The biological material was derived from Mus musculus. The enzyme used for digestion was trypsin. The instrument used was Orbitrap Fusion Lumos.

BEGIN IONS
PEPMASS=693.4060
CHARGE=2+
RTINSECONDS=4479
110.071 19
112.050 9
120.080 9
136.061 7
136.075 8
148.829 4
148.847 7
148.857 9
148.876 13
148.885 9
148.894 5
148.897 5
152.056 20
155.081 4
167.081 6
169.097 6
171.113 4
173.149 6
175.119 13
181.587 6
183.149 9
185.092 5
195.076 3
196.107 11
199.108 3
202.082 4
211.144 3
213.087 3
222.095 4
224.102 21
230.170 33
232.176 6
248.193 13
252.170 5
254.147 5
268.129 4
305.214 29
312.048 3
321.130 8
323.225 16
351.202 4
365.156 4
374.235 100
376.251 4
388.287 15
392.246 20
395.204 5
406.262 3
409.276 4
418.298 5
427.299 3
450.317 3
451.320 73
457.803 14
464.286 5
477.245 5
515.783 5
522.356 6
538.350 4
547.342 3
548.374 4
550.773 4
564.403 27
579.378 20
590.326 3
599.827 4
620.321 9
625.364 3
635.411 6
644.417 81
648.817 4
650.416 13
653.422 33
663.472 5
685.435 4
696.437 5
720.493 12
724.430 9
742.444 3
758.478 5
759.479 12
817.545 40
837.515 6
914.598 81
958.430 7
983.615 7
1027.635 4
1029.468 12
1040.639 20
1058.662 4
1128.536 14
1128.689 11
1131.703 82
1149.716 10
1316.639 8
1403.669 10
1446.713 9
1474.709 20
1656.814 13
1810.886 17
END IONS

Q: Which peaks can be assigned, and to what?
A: 305.214 -> whole tag; 351.202 -> int. PPGV; 409.276 -> y5++; 451.320 -> y1; 457.803 -> y6++; 464.286 -> int. PPGVL; 564.403 -> y2; 625.364 -> b4-H3PO4; 644.417 -> p-H3PO4++; 663.472 -> y3; 720.493 -> y4; 724.430 -> b5-H3PO4; 817.545 -> y5; 837.515 -> b6-H3PO4; 914.598 -> y6

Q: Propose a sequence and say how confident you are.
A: [TMTpro]-S[Phospho]PPGVLK[TMTpro], 99%

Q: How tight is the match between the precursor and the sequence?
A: The expected m/z is 693.4061, making the error -0.1 ppm.